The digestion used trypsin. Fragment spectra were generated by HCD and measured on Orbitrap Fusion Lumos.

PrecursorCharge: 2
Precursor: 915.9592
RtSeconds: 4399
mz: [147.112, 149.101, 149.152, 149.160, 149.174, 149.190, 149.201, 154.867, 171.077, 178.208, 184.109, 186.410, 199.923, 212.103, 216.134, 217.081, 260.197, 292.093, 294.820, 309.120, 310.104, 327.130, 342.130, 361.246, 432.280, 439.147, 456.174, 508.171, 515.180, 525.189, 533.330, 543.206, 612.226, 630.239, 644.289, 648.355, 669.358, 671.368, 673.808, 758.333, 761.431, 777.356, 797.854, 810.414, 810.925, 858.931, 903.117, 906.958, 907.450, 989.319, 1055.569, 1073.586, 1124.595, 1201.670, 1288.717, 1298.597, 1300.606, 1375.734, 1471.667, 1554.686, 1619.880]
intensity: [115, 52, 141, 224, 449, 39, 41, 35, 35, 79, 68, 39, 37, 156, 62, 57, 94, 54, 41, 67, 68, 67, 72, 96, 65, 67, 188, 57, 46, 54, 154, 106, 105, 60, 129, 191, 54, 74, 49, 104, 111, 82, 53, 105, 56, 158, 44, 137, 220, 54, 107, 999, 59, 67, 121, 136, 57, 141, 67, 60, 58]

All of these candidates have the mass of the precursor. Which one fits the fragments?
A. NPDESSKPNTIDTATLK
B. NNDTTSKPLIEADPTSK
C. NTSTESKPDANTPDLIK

A, NPDESSKPNTIDTATLK. Matching b and y ions: 20 for A, 2 for B and 3 for C.

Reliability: near certain, 99%
Marked peaks:
147.11	y1
184.11	a2
212.10	b2
216.13	internal-SK
217.08	internal-ES
260.20	y2
309.12	b3-H2O
310.10	b3-NH3
327.13	b3
342.13	internal-PDE
361.25	y3
432.28	y4
439.15	b4-NH3
456.17	b4
525.19	b5-H2O
533.33	y5
543.21	b5
612.23	b6-H2O
630.24	b6
644.29	internal-PDESSK
648.36	y6
758.33	b7
761.43	y7
777.36	b15-H2O^2
810.41	y15^2
858.93	y16^2
906.96	p-H2O^2
907.45	p-NH3^2
1055.57	y10-H2O
1073.59	y10
1201.67	y11
1288.72	y12
1298.60	b12
1375.73	y13
1554.69	b15-NH3